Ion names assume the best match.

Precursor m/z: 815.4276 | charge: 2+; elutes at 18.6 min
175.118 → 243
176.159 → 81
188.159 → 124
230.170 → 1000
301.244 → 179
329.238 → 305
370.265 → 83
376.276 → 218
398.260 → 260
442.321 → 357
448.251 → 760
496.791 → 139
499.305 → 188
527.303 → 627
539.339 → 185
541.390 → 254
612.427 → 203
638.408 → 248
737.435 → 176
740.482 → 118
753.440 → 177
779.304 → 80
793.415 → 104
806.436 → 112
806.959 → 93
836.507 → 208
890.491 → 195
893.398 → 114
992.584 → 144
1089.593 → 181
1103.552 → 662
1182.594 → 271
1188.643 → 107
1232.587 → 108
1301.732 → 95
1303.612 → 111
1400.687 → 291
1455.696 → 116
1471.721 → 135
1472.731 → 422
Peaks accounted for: {"y1": 175.118, "whole tag": 230.170, "a2": 370.265, "b2": 398.260, "y4": 448.251, "a3": 499.305, "b3": 527.303, "b5": 737.435, "p-H2O++": 806.436, "b6": 836.507, "y8": 893.398, "y10": 1103.552, "b9": 1182.594, "y11": 1232.587, "y12": 1303.612}
Proposed sequence: (tmt)-PAEPLVC(cam)ADTATR - 0.99
Chemical formula: C66[13C]4H117N18[15N]O23S; Calculated mass: 1628.8395 Da; Explained intensity: 52%; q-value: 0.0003; From protein: Nuclear receptor 2C2-associated protein (NR2C2AP, A0A8V1AKE0); Location: 2-14; Neutral mass: 1628.841 Da; Order not shown by the fragments: P4-L5, C7-D9, T10-T12
Apparently also in the isolation window: (tmt)-VLVAQHDVYK(tmt) [z=2] - y1 376.276, b2 442.321, y2 539.339, b3 541.390, b4 612.427, y3 638.408, b5 740.482, y5 890.491, y7 1089.593, y9 1301.732

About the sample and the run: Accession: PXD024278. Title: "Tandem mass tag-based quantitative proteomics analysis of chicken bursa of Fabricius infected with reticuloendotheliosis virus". Sample origin: Gallus gallus. Bursa ground in liquid nitrogen, TCA/acetone precipitation, SDS lysis, trypsin digestion, TMT labelling and pooling, high-pH reversed-phase fractionation into 6 fractions; nanoLC (EASY-nLC 1000) Q Exactive Plus DDA. Sample details: strain: specific-pathogen-free chicken; material: bursa of Fabricius; fraction: 5. The digestion used trypsin. Spectra from Q Exactive Plus, fragmentation method HCD.